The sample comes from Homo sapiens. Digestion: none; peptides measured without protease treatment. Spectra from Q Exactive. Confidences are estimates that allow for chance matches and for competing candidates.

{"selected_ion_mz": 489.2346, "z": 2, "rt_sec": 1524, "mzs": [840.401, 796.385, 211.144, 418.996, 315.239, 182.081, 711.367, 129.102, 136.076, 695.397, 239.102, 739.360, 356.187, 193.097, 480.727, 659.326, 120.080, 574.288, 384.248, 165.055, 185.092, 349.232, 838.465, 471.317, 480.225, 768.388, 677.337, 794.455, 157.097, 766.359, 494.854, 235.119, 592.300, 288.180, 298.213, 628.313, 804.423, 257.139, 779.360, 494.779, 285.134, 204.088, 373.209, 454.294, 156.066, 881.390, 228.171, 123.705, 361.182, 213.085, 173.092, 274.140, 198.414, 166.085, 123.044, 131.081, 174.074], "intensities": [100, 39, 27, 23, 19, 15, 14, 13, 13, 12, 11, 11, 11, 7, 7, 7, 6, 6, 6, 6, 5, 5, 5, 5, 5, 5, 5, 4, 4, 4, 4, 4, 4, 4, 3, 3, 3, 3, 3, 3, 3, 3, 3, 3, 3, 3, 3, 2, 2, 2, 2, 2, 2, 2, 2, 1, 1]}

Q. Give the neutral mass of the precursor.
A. The value is 976.455 Da, the product of (m/z − 1.00728) and 2.

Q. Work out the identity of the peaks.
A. 182.081: y1 +Y; 239.102: y2 +G; 840.401: y8; 235.119: b2 +HP; 592.300: b6; 739.360: b7 +F; 796.385: b8 +G; 373.209: b3-H2O; 574.288: b6-H2O; 361.182: b7-H2O 2+; 779.360: b8-NH3; 711.367: a7; 768.388: a8; 480.225: precursor-H2O 2+; 120.080: F immonium; 136.076: Y immonium

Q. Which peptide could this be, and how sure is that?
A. HPRGGSFGY, 99%

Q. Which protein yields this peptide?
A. Epithelial membrane protein 3 (EMP3, P54852), residues 129 to 137.

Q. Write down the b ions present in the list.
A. b2, b6, b7 and b8.

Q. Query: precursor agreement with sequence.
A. Referenced to the computed m/z of 489.2330, the error is +3.2 ppm.

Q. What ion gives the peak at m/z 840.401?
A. The signal at m/z 840.401 is annotated y8: the last 8 residues (PRGGSFGY), charge 1+.